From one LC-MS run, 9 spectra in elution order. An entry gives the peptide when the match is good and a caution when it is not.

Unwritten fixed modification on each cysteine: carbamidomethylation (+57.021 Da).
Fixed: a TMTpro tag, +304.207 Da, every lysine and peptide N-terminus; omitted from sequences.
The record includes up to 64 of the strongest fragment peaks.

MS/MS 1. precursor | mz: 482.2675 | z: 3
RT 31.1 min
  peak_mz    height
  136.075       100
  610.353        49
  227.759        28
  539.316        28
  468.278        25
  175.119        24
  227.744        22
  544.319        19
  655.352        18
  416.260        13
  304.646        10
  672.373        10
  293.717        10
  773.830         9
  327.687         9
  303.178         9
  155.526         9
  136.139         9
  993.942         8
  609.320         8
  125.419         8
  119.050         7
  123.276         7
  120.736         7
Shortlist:
1. YAAYQQLQR: firm
Matched intensity: 66% | Source protein: Sulfiredoxin-1 (SRXN1, Q9BYN0) | Residues whose order the peaks leave open: none
Fragment assignments:
136.075	immonium Y
175.119	y1+
303.178	y2+
416.260	y3+
468.278	b1+
539.316	b2+
544.319	y4+
610.353	b3+
655.352	y5-NH3+
672.373	y5+

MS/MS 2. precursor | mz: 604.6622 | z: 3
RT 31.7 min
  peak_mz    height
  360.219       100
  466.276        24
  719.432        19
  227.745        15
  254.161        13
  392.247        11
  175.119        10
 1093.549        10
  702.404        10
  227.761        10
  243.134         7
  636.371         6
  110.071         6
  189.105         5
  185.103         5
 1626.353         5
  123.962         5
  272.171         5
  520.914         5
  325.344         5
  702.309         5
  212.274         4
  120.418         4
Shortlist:
1. SPFSGPTDPRPPPR: good
Matched intensity: 72% | Source protein: Transcription factor p65 (RELA, Q04206) | Residues whose order the peaks leave open: P2-F3, S4-D8, P9-R10
Fragment assignments:
175.119	y1+
254.161	y2-H2O+
272.171	y2+
360.219	y6++
392.247	b1+
466.276	y4+
636.371	b3+
702.404	y6-NH3+
719.432	y6+
1093.549	b8+

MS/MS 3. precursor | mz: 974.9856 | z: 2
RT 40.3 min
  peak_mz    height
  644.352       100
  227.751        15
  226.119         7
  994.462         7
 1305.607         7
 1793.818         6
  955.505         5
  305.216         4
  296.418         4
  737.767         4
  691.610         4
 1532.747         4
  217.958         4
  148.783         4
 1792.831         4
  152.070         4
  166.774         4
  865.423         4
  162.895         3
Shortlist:
1. SSQEEEPVDPQLMR: tentative
Fragment assignments:
226.119	PQ internal
644.352	y5+
865.423	b5+
955.505	y8+
994.462	b6+
1305.607	b9+

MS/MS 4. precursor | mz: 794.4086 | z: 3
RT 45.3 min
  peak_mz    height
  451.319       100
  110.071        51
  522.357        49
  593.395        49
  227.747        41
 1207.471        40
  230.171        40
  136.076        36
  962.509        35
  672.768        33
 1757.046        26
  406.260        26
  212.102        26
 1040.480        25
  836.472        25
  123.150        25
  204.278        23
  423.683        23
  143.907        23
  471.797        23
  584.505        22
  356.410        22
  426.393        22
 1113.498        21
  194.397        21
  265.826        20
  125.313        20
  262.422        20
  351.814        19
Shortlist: unassigned

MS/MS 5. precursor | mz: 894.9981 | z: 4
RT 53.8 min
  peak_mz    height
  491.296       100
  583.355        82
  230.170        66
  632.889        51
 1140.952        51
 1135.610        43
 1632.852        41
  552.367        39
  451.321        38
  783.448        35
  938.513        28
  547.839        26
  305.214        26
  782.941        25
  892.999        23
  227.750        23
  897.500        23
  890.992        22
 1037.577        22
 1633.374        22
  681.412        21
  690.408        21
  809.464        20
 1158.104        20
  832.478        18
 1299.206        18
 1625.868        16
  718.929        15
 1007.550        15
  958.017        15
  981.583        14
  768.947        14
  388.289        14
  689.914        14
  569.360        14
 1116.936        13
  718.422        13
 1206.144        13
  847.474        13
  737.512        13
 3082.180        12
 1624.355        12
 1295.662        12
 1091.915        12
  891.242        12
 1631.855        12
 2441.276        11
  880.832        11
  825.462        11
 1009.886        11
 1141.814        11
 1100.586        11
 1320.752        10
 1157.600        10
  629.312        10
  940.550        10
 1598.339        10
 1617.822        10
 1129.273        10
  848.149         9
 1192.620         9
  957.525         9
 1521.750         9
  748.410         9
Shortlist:
1. KEDIAVNGEVEGKEEVEQETK: firm
Matched intensity: 49% | Source protein: Neurofilament medium polypeptide (NEFM, P07197) | Residues whose order the peaks leave open: E2-D3, G12-K13
Fragment assignments:
305.214	intact tag
451.321	y1+
491.296	b3++
547.839	b4++
552.367	y2+
583.355	b5++
632.889	b6++
681.412	y3+
689.914	b7++
718.422	b8++
718.929	b8++ isotope
737.512	b1+
748.410	EGKE internal
782.941	b9++
783.448	b9++ isotope
809.464	y4+
832.478	b10++
847.474	b15+++
892.999	y10++
938.513	y5+
957.525	y11++
981.583	b3+
1037.577	y6+
1295.662	y8+

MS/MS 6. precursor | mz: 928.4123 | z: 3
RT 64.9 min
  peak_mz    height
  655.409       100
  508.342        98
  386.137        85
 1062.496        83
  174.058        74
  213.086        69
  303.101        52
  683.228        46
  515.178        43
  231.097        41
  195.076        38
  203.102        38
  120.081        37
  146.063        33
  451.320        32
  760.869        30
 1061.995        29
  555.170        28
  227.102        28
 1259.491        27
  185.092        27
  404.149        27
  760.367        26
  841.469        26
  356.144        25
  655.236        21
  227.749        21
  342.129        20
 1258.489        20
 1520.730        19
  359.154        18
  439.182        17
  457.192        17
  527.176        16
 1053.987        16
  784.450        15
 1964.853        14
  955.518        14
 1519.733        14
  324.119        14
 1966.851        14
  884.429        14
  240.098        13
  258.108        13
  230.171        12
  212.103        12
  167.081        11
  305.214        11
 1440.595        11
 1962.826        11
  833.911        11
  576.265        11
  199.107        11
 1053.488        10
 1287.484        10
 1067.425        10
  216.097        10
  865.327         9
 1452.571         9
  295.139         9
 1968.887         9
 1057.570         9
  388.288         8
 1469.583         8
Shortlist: no reliable match

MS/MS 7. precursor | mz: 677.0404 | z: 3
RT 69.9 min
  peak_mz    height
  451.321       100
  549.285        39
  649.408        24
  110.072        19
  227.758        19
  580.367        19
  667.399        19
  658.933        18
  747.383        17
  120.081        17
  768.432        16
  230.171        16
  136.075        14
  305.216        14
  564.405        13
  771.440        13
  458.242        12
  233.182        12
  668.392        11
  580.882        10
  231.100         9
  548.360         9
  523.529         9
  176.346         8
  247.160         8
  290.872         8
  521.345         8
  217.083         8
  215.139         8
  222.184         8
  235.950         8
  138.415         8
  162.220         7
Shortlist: no peptide assigned

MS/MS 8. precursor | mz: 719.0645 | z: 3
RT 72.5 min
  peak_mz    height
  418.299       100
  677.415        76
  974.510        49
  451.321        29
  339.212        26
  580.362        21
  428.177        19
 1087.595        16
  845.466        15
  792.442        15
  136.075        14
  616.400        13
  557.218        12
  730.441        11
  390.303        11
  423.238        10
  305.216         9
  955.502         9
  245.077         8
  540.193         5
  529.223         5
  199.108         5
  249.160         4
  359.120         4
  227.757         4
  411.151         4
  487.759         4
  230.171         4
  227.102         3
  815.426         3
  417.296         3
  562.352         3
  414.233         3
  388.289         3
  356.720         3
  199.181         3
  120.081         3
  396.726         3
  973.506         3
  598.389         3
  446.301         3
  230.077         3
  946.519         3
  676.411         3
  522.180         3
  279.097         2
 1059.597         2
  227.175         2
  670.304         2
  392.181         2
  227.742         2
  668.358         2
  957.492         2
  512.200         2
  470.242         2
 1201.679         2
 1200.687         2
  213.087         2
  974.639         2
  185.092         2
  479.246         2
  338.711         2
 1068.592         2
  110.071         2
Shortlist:
1. IPTNDELLYDPEK: firm
Matched intensity: 85% | Source protein: E2F-associated phosphoprotein (EAPP, Q56P03) | Residues whose order the peaks leave open: P2-T3
Fragment assignments:
136.075	immonium Y
185.092	DP-CO internal
199.108	PT internal
199.181	LL-CO internal
213.087	DP internal
227.102	PE internal
227.175	LL internal
230.077	ND internal
245.077	DE internal
279.097	YD internal
305.216	intact tag
339.212	y3++
359.120	NDE internal
390.303	a1+
392.181	LYD internal
396.726	y4++
418.299	b1+
428.177	PTND internal
451.321	y1+
557.218	PTNDE internal
562.352	y2-H2O+
580.362	y2+
598.389	b3-H2O+
616.400	b3+
670.304	PTNDEL internal
677.415	y3+
730.441	b4+
792.442	y4+
845.466	b5+
946.519	a6+
955.502	y5+
957.492	b6-NH3+
974.510	b6+
1059.597	a7+
1068.592	y6+
1087.595	b7+
1200.687	b8+

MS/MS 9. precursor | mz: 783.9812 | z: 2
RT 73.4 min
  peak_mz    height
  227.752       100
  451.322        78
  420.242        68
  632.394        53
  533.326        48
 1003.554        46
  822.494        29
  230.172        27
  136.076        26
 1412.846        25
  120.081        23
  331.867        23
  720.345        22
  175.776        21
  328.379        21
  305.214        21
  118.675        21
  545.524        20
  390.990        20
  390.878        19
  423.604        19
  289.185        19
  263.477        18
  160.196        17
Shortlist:
1. DIVLEEIK: good
Matched intensity: 38% | Source protein: Molybdenum cofactor biosynthesis protein 1 (MOCS1, Q9NZB8) | Residues whose order the peaks leave open: E5-I7
Fragment assignments:
305.214	intact tag
420.242	b1+
451.322	y1+
533.326	b2+
632.394	b3+
822.494	y4+

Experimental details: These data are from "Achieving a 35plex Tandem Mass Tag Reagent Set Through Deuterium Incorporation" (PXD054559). Sample origin: Homo sapiens. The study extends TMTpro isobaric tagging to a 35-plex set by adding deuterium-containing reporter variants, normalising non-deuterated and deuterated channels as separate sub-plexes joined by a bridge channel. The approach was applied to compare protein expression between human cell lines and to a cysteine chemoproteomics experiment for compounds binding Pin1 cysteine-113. The sample: material: cells. Digest: trypsin. Peptides were fragmented with HCD.